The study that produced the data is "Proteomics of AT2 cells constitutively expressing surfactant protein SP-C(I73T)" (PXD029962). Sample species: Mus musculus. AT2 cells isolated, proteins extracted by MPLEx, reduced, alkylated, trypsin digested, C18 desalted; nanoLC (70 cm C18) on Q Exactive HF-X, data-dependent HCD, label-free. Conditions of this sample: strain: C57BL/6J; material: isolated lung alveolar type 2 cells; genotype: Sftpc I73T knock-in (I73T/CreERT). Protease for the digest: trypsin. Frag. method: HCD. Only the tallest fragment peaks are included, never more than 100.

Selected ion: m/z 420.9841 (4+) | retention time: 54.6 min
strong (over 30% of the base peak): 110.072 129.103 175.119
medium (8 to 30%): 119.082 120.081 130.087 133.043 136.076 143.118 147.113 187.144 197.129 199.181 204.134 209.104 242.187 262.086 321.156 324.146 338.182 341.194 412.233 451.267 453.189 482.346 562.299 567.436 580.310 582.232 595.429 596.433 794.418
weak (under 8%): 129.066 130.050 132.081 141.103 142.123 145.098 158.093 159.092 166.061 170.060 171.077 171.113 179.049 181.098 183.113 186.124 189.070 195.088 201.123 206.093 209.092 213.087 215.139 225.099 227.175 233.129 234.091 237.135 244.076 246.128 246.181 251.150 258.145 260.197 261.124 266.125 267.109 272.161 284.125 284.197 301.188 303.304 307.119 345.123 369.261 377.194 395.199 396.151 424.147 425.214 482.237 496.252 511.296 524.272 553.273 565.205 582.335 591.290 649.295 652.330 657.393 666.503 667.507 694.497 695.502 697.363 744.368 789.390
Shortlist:
  TC(cam)TLGIIKPDAVAHGK 0.99
Chemical formula: C73H125N21O22S
Matched intensity: 31%
Organism: Mus musculus
Neutral mass: 1679.907 Da
Order not fixed by the main ion series: T1-C2, T3-K8
What each peak is:
110.072: H immonium
129.103: y1-H2O
130.087: y1-NH3
133.043: C(cam) immonium
147.113: y1
186.124: y2-H2O
204.134: y2
233.129: y7+++
234.091: a2
244.076: b2-H2O
262.086: b2
341.194: y3
345.123: b3-H2O
412.233: y4
511.296: y5
582.335: y6
697.363: y7
794.418: y8
Probably mixed in: WHEEVEIYR [z=3] - y1 175.119, b2 324.146, y2 338.182, y3 451.267, b3 453.189, y4 580.310, b4 582.232